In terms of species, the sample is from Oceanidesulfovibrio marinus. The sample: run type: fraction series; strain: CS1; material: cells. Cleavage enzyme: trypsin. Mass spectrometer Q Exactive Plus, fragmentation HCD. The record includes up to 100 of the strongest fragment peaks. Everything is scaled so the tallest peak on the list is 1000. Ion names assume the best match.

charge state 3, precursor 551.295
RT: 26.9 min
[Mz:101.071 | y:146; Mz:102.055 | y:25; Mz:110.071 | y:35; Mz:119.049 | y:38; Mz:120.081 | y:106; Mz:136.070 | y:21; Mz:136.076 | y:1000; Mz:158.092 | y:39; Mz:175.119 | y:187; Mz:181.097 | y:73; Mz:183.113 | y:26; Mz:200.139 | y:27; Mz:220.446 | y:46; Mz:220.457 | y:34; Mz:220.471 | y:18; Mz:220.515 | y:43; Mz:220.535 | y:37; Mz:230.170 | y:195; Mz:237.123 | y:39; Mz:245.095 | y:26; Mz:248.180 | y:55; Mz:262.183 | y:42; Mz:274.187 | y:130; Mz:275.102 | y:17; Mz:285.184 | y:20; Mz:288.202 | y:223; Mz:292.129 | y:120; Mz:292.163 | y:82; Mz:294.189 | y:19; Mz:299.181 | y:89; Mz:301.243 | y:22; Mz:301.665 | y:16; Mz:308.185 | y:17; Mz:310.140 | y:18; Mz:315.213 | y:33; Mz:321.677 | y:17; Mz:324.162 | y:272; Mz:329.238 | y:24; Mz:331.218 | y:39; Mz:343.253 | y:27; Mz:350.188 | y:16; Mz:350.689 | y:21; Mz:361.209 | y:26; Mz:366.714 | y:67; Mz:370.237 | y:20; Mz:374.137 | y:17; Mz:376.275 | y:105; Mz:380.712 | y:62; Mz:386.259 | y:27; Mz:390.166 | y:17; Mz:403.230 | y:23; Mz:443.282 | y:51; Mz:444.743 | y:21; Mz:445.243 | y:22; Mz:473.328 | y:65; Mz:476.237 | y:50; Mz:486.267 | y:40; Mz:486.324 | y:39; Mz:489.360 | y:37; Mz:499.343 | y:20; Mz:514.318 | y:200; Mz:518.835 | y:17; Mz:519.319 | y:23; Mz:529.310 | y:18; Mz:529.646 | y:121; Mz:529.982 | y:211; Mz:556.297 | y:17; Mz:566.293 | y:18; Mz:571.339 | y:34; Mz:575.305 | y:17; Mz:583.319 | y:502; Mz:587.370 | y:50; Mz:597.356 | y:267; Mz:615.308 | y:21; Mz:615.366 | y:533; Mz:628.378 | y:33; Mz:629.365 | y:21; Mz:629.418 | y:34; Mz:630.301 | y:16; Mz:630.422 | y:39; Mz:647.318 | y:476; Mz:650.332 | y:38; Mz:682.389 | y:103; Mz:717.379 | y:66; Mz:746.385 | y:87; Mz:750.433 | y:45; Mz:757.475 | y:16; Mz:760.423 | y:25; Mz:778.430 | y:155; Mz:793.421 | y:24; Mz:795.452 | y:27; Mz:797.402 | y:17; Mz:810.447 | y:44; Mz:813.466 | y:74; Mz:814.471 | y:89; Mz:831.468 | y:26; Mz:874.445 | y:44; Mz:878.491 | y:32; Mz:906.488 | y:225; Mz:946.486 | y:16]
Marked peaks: 175.12 [y1 +R] | 274.19 [y2 +V] | 403.23 [y3 +E] | 647.32 [y5 +PM[+15.9949]] | 324.16 [y5^2] | 746.39 [y6 +V] | 874.45 [y7 +Q] | 329.24 [b1 +[+229.1629]-V] | 386.26 [b2 +G] | 443.28 [b3 +G] | 514.32 [b4 +A] | 615.37 [b5 +T] | 778.43 [b6 +Y] | 906.49 [b7 +Q] | 158.09 [y1-NH3] | 486.27 [y4-CH4SO] | 583.32 [y5-CH4SO] | 292.16 [y5-CH4SO^2] | 682.39 [y6-CH4SO] | 810.45 [y7-CH4SO] | 597.36 [b5-H2O] | 760.42 [b6-H2O] | 301.24 [a1] | 486.32 [a4] | 587.37 [a5] | 750.43 [a6] | 878.49 [a7] | 245.10 [internal-PM[+15.9949]] | 292.13 [internal-YQ] | 374.14 [internal-PM[+15.9949]E] | 101.07 [immonium Q] | 102.06 [immonium E] | 136.08 [immonium Y] | 230.17 [tag ion]
Peptide call: [+229.1629]-VGGATYQVPM[+15.9949]EVR [99%]
Modifications: a TMT 6/10/11-plex tag on the N-terminus and oxidation on M10; Molecular formula: C69[13C]4H119N18[15N]O22S; Bonds covered: 11 of 12; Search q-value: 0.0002; From protein: Small ribosomal subunit protein uS7 (rpsG, A0A6P1ZH07); Residues: 80-92; Protein's organism: Oceanidesulfovibrio marinus; Order not shown by the fragments: P9-M10